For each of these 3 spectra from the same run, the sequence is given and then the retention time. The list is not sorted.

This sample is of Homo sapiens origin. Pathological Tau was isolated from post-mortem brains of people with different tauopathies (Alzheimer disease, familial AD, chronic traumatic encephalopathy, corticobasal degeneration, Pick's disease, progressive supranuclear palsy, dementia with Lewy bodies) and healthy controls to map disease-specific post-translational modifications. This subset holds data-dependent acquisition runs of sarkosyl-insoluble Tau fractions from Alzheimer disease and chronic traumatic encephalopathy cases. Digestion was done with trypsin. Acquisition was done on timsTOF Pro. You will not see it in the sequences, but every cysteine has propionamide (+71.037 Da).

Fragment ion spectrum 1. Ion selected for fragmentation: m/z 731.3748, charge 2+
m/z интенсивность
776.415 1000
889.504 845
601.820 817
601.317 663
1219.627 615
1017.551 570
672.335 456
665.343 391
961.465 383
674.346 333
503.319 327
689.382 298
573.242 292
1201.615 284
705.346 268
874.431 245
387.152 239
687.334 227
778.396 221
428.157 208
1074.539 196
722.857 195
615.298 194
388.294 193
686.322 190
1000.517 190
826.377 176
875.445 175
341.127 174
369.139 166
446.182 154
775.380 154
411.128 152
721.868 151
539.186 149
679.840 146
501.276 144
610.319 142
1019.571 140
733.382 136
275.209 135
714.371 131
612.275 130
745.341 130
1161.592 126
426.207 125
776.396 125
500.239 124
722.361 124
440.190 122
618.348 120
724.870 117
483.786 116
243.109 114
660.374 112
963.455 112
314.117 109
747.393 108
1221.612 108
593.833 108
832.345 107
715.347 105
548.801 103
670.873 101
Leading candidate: NQW(+15.99)QLSADDLKK
Confidence: fairly high, 90%
Lower-ranked matches: none in contention
Fragment ions: 243.109 -> b2 | 275.209 -> y2 | 388.294 -> y3 | 428.157 -> b3-NH3 | 503.319 -> y4 | 573.242 -> b4 | 601.317 -> y5-NH3 | 610.319 -> y10++ | 618.348 -> y5 | 665.343 -> y11-H2O++ | 674.346 -> y11++ | 686.322 -> b5 | 689.382 -> y6 | 722.361 -> precursor-H2O++ | 722.857 -> precursor-NH3++ | 776.415 -> y7 | 826.377 -> b7-H2O | 889.504 -> y8 | 1000.517 -> y9-NH3 | 1017.551 -> y9 | 1201.615 -> y10-H2O | 1219.627 -> y10
Retention time: 32.6 min

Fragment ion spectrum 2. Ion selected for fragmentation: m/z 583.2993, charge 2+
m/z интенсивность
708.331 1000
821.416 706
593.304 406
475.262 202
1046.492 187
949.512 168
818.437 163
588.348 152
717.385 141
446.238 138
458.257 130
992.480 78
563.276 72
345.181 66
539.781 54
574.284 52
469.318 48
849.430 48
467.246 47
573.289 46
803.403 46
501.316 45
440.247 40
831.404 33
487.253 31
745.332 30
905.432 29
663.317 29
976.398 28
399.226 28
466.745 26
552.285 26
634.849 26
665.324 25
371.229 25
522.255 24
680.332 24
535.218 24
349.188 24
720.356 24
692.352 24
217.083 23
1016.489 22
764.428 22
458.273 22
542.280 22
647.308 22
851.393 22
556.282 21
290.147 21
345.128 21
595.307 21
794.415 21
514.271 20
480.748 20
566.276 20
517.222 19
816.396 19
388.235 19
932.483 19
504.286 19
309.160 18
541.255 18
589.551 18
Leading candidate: SEKLDFK(+27.99)DR
Confidence: fairly high, 90%
Lower-ranked matches: none in contention
Fragment ions: 217.083 -> b2 | 290.147 -> y2 | 345.181 -> b3 | 371.229 -> internal-EKL | 440.247 -> b4-H2O | 446.238 -> y3 | 458.257 -> b4 | 466.745 -> y7-NH3++ | 475.262 -> y7++ | 504.286 -> internal-KLDF | 539.781 -> y8++ | 573.289 -> b5 | 593.304 -> y4 | 708.331 -> y5 | 720.356 -> b6 | 803.403 -> y6-H2O | 821.416 -> y6 | 932.483 -> y7-NH3 | 949.512 -> y7
Retention time: 26.6 min

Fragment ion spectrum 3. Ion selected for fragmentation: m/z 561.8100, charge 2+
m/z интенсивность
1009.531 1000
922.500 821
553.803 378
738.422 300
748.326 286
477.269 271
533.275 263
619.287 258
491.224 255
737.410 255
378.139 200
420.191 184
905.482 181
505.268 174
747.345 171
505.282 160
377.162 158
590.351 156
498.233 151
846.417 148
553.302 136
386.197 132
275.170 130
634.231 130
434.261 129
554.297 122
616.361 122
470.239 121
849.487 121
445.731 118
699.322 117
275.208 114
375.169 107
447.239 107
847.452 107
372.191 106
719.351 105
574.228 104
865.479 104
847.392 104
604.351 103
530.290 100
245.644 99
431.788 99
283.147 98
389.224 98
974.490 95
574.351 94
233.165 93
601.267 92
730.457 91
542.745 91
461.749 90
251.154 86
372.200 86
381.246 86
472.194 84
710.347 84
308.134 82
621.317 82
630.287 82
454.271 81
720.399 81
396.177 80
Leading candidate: ISGQFLSDKK
Confidence: high, 99%
Lower-ranked matches: none in contention
Fragment ions: 275.208 -> y2 | 386.197 -> b4 | 420.191 -> internal-SGQF | 461.749 -> y8++ | 477.269 -> y4 | 505.268 -> y9++ | 533.275 -> b5 | 553.302 -> precursor-NH3++ | 590.351 -> y5 | 720.399 -> y6-NH3 | 737.410 -> y6 | 865.479 -> y7 | 905.482 -> y8-NH3 | 922.500 -> y8 | 1009.531 -> y9
Retention time: 22.2 min